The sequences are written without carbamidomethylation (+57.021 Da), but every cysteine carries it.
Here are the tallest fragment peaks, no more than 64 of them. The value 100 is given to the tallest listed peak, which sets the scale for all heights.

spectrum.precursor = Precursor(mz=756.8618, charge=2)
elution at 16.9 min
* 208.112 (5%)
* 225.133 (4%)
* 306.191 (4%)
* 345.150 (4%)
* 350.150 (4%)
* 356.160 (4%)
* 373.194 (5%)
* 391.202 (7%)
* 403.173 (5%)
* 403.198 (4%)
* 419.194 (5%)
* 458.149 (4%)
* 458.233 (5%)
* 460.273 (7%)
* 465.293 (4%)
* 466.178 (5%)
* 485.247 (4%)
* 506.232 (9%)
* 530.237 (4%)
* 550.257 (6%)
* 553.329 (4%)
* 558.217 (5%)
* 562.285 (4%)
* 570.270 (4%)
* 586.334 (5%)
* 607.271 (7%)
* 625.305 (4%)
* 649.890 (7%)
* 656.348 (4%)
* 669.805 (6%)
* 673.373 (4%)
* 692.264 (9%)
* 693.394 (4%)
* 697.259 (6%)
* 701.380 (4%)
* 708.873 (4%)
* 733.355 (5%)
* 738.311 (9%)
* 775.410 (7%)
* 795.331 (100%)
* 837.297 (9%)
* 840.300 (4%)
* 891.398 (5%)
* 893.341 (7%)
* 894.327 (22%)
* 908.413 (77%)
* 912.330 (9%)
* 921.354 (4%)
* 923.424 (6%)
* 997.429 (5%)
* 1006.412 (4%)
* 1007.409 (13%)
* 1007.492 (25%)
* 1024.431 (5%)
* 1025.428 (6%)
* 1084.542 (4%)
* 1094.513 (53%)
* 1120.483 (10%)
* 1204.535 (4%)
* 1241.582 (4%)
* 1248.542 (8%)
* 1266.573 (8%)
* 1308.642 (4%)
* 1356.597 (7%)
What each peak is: 607.271 = y5, 738.311 = y6 +M, 795.331 = y7 +G, 908.413 = y8 +L, 1007.492 = y9 +V, 1094.513 = y10 +S, 1241.582 = y11 +F, 1356.597 = y12 +D, 419.194 = b4, 506.232 = b5 +S, 775.410 = b8 +VLG, 891.398 = y8-NH3, 669.805 = y12-H2O²⁺, 391.202 = a4
Proposed peptide: GVDFSVLGMSETDR (0.99)
Mods: none
Chemical formula: C63H101N17O24S
Calculated monoisotopic mass: 1511.6926 Da
Share of listed intensity explained: 53%
Cleavages seen: 8 of 13
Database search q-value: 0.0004
Observed mass: 1511.709 Da
Residues the ladder does not order: G1-V2, S10-R14

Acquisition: The sample: organism: Vibrio parahaemolyticus; strain: RIMD2210633. Peptides were produced with trypsin as the protease.